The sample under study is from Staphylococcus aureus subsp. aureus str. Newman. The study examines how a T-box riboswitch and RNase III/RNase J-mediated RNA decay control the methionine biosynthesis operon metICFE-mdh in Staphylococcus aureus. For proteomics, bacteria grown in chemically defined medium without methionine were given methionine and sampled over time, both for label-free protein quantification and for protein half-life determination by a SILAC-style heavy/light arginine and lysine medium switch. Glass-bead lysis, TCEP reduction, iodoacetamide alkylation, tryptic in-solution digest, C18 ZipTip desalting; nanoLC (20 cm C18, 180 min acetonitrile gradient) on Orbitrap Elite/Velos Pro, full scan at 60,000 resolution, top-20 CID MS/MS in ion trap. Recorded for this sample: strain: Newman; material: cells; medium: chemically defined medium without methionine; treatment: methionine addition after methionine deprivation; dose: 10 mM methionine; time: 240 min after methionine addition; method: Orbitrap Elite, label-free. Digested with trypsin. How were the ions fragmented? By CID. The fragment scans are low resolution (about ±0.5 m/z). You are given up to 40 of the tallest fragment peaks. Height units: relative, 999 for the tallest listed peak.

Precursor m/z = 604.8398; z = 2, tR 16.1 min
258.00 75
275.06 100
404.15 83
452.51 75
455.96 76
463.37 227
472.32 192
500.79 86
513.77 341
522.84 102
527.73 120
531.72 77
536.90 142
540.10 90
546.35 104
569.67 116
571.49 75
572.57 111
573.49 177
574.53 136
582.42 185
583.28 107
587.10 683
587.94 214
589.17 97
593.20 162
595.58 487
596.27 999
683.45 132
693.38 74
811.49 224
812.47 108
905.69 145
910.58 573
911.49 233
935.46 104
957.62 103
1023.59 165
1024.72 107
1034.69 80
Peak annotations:
m/z 546.35: y4
m/z 683.45: y5
m/z 811.49: y6
m/z 910.58: y7
m/z 455.96: y7²⁺
m/z 1023.59: y8
m/z 905.69: b7
m/z 1034.69: b8
m/z 596.27: parent-H2O²⁺
m/z 812.47: y6 isotope
m/z 911.49: y7 isotope
m/z 1024.72: y8 isotope
First choice: K[Carbamidomethyl]IVQHLEER
Chance of being right: 65%
Could also be: [Carbamidomethyl]-KIVQHLEER (20%)
Source protein: Uncharacterized protein SAV0385 (SAV0385, P60854); Observed mass: 1207.665 Da